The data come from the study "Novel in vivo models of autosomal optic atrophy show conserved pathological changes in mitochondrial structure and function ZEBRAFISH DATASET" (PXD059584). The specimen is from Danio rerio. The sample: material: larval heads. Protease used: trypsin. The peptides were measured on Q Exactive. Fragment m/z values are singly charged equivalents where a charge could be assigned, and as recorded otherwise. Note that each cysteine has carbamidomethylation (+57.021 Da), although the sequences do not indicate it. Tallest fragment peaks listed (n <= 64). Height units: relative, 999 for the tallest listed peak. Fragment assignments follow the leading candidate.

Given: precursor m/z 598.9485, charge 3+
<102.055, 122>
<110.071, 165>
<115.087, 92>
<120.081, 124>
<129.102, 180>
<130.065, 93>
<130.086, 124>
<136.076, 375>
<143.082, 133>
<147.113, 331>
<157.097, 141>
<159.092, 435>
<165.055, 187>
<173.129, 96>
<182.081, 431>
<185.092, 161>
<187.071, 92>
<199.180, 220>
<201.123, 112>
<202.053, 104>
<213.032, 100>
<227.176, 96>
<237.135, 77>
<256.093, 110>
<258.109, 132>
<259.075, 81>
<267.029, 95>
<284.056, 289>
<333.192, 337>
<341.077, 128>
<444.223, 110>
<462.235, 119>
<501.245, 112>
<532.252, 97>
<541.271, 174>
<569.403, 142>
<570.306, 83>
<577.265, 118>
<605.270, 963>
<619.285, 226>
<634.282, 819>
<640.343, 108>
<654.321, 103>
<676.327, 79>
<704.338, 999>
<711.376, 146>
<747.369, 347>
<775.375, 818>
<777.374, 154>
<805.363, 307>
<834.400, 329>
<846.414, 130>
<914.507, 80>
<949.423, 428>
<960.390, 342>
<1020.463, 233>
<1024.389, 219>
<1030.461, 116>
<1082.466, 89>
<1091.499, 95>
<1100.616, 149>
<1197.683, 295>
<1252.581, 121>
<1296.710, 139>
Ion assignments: {"immonium E": 102.055, "internal AA-CO": 115.087, "y1-H2O": 129.102, "y1-NH3": 130.086, "internal AA": 143.082, "y1": 147.113, "immonium W": 159.092, "internal SL-CO": 173.129, "internal AD": 187.071, "internal SL": 201.123, "internal AAD": 258.109, "y2": 333.192, "y3-H2O": 444.223, "y3": 462.235, "b5-CH4SO": 541.271, "y4": 577.265, "b5": 605.270, "y5": 634.282, "b6-CH4SO": 640.343, "b6": 704.338, "b7-CH4SO": 711.376, "y6": 747.369, "b7": 775.375, "y7": 834.400, "b8": 846.414, "y8": 949.423, "y9": 1020.463, "b10-H2O": 1030.461, "y10": 1091.499}
Best candidate: RM[+15.9949]ATEVAADSLGDEWK
Certainty: confident
Modifications: oxidation on M2 | Formula: C75H119N21O28S | Mass error: -1.0 ppm | From protein: 40S ribosomal protein S6 (rps6, Q6DHL6) | Residues: 31-46 | Protein's organism: Danio rerio | Precursor neutral mass: 1793.824 Da | Order not shown by the fragments: R1-E5